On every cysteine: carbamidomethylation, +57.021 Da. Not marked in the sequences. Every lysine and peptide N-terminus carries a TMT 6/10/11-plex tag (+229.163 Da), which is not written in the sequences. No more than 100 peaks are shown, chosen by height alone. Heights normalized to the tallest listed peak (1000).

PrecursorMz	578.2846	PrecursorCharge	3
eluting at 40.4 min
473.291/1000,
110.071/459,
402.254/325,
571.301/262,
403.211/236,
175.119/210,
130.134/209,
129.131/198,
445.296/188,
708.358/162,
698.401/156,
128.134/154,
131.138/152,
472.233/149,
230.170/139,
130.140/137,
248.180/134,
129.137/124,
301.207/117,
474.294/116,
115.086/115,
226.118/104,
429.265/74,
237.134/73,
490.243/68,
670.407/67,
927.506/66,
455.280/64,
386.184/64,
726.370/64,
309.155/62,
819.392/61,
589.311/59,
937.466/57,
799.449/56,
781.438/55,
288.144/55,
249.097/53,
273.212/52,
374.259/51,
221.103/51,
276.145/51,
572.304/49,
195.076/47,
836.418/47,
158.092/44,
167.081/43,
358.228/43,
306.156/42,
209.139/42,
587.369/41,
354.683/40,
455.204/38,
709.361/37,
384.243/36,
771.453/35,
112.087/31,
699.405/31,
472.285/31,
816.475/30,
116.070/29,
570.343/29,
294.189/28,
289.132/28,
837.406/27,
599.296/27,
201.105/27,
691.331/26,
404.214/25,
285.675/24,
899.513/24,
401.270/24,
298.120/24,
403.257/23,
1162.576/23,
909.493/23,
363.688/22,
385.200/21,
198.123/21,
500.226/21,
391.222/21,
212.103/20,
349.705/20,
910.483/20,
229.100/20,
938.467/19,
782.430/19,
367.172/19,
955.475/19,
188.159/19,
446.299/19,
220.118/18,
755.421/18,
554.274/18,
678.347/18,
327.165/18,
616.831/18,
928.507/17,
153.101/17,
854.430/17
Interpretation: ATAPQTQHVS[Phospho]PMR, fairly confident, 90% / ATAPQT[Phospho]QHVSPMR, doubtful, 10%
The peaks do not settle the modification site.
Modified residues: phosphorylation on S10
Error: -0.6 ppm
Explained intensity: 80%
From protein: Elongation factor 1-delta (EEF1D, P29692)
Residues the ladder does not order: H8-S10
Labelled peaks under the best match: 473.291 b3, 110.071 immonium H, 402.254 b2, 571.301 y5-H3PO4, 403.211 y3, 175.119 y1, 130.134 reporter, 129.131 reporter, 445.296 a3, 708.358 y6-H3PO4, 698.401 b5, 128.134 reporter, 131.138 reporter, 472.233 y4-H3PO4, 230.170 intact tag, 130.140 reporter, 129.137 reporter, 301.207 b1, 474.294 b3 13C, 226.118 int(PQ), 237.134 int(HV), 670.407 a5, 927.506 b7, 455.280 b3-H2O, 386.184 y3-NH3, 309.155 int(PQT-H2O), 937.466 y8-H3PO4, 799.449 b6, 781.438 b6-H2O, 273.212 a1, 374.259 a2, 572.304 y5-H3PO4 13C, 836.418 y7-H3PO4, 158.092 y1-NH3, 306.156 y2, 209.139 int(HV-CO), 354.683 y6-H3PO4 2+, 709.361 y6-H3PO4 13C, 384.243 b2-H2O, 771.453 a6, 112.087 immonium R-NH3, 699.405 b5 13C, 570.343 b4, 289.132 y2-NH3, 201.105 int(PM-CO), 404.214 y3 13C, 899.513 a7, 403.257 b2 13C, 1162.576 y10-H3PO4, 909.493 b7-H2O, 385.200 y3-H2O, 198.123 int(PQ-CO), 910.483 b7-NH3, 229.100 int(PM), 938.467 y8-H3PO4 13C, 367.172 int(TQH), 446.299 a3 13C, 327.165 int(PQT), 616.831 b10-H3PO4 2+, 928.507 b7 13C

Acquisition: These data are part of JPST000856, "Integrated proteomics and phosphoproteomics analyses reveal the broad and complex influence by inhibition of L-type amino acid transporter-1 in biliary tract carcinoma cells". The sample was obtained from Homo sapiens. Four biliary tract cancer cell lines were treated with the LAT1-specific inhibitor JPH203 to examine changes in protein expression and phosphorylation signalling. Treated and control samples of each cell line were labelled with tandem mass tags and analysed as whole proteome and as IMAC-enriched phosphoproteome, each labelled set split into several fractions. For digestion, trypsin was used. The mass spectrometer was Q Exactive.